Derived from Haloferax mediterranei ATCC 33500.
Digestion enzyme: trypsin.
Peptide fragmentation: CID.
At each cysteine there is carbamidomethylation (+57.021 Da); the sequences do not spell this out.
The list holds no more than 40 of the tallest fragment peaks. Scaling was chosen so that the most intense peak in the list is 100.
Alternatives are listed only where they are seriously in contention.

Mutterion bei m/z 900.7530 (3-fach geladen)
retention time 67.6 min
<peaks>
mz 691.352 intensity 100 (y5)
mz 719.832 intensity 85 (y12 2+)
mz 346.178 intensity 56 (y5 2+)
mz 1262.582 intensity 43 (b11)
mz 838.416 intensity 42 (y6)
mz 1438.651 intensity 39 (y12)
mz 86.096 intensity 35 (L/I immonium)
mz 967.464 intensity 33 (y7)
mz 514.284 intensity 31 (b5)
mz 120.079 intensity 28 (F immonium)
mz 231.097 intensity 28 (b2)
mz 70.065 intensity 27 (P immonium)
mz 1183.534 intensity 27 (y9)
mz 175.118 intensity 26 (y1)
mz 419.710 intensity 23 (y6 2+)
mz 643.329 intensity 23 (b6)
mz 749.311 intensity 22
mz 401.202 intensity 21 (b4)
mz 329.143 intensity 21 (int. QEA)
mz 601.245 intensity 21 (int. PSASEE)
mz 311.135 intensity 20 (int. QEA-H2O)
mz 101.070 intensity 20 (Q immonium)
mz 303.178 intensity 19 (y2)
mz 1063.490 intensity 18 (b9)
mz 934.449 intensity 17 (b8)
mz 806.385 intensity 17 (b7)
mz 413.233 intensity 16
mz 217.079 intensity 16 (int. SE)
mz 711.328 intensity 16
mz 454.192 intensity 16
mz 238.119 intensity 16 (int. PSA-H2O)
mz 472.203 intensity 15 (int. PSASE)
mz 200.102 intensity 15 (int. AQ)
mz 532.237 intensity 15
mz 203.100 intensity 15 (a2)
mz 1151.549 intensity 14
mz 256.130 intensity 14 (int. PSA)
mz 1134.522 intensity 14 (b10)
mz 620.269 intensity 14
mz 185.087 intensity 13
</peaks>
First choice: TELGIEYQEAQPSASEEFPQYQR, probability 99%
PTMs: none
Chemical formula: C118H174N30O43
Calculated monoisotopic mass: 2699.2351 Da
Precursor error: +0.8 ppm
Bonds covered: 15 of 22
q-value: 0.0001
From protein: ABC transporter (HFX_1477, I3R4M5)
Order not fixed by the main ion series: T1-E2, L3-G4, P12-A14, S15-E16, P19-Y21